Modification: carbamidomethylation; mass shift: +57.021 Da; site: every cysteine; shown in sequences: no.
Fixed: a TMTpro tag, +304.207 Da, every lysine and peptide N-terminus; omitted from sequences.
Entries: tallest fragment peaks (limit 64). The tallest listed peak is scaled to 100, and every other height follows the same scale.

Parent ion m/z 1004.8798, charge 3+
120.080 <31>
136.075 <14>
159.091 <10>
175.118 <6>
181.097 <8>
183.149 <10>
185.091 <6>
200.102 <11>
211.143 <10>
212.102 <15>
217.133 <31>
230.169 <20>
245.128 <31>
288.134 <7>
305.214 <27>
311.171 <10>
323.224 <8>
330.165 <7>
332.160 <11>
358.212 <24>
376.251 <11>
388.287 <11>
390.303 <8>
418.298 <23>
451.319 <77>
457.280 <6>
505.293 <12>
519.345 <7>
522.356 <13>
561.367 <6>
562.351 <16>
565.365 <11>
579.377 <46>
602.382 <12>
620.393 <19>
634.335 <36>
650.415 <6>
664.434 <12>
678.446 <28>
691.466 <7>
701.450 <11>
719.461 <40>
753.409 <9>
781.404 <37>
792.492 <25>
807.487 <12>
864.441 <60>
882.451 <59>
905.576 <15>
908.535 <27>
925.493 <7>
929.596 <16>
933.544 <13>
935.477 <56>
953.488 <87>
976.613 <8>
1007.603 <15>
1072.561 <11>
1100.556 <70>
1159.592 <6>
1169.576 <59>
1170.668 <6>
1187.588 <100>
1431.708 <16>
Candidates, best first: {"AEEFTAFSPFLVAQYVTEVQK": 0.99}
Molecular formula: C129[13C]14H216N26[15N]4O40; Theoretical neutral mass: 3011.6141 Da; Backbone bonds with an ion: 16 of 20; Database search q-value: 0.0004; Source protein: URB2 ribosome biogenesis 2 homolog (S. cerevisiae) (Urb2, E9Q7L1); Location: 1439-1459; Residues whose order the peaks leave open: P9-F10, L11-Q14
Fragment matches: 120.08 = imm(F) | 136.08 = imm(Y) | 185.09 = int(SP) | 200.10 = int(AQ) | 217.13 = int(PF-CO) | 245.13 = int(PF) | 305.21 = cleaved tag | 330.17 = int(VTE) | 332.16 = int(FSP) | 358.21 = int(PFL) | 376.25 = b1+ | 451.32 = y1+ | 457.28 = int(PFLV) | 505.29 = b2+ | 561.37 = y2-H2O+ | 562.35 = y2-NH3+ | 579.38 = y2+ | 634.34 = b3+ | 678.45 = y3+ | 753.41 = a4+ | 781.40 = b4+ | 807.49 = y4+ | 864.44 = b5-H2O+ | 882.45 = b5+ | 908.54 = y5+ | 925.49 = a6+ | 935.48 = b6-H2O+ | 953.49 = b6+ | 1007.60 = y6+ | 1072.56 = a7+ | 1100.56 = b7+ | 1159.59 = a8+ | 1169.58 = b8-H2O+ | 1170.67 = y7+ | 1187.59 = b8+ | 1431.71 = b10+
Probably mixed in: ITTVPLPTAPNVPIIDYEVSISGEWSPWQAK, 4+, precursor 1005.05. Ions: 519.35 = b2+ | 522.36 = y2+ | 620.39 = b3+ | 650.42 = y3+ | 719.46 = b4+ | 929.60 = b6+ | 933.54 = y5+

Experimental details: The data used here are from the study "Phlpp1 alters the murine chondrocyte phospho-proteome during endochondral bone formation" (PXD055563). Species: Mus musculus. The sample: material: chondrocytes; extract: total protein (unenriched); fraction: 01. Peptides were produced with trypsin as the protease. The mass spectrometer was Orbitrap Fusion Lumos.